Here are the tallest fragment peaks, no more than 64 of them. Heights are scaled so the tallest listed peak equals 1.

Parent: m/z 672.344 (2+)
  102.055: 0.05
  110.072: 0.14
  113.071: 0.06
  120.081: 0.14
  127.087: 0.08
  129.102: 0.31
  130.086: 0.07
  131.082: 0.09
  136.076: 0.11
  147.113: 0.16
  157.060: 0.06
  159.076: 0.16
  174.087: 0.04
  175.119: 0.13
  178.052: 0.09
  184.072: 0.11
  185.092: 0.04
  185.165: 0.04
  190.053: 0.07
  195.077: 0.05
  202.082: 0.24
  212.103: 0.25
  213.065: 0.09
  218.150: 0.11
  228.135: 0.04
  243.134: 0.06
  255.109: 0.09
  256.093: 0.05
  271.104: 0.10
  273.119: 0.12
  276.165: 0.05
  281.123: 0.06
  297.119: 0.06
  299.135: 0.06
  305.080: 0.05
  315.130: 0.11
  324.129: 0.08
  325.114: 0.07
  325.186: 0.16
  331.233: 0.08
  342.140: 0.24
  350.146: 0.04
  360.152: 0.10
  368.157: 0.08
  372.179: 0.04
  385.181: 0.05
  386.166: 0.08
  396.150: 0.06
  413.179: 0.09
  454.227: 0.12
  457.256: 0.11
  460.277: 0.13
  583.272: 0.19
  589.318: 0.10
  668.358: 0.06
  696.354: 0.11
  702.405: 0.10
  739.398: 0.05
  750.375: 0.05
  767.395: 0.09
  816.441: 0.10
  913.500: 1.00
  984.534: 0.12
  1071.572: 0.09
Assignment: ASNSAPNLEELAK
Reliability: 99%
Modifications: none
Elemental formula: C56H94N16O22
Matched intensity: 68%
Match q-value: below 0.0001
Protein's organism: Dreissena polymorpha
Precursor neutral mass: 1342.673 Da
Order not fixed by the main ion series: A1-S2
Annotation:
- y8, 913.500
- y1-H2O, 129.102
- int PN, 212.103
- b4-H2O, 342.140
- int SN, 202.082
- int PNLEE, 583.272
- b2, 159.076
- int PNL, 325.186
- y1, 147.113
- y4, 460.277
- int PNLE, 454.227
- y9, 984.534
- b3, 273.119
- int SN-H2O, 184.072
- y2, 218.150
- int PNLEEL, 696.354
- y8 2+, 457.256
- y6, 702.405
- y7, 816.441
- y5, 589.318
- b4, 360.152
- y10, 1071.572
- a2, 131.082
- b5-H2O, 413.179
- b3-H2O, 255.109
- y3, 331.233
- y1-NH3, 130.086
- int LE, 243.134
- b3-NH3, 256.093
- immonium E, 102.055
- int SN-CO, 174.087
- int LEE, 372.179
- int NL, 228.135

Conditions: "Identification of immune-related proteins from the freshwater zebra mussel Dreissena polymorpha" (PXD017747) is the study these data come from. Sample organism: Dreissena polymorpha. Digestion of the proteins employed trypsin. The peptides were measured on Q Exactive HF.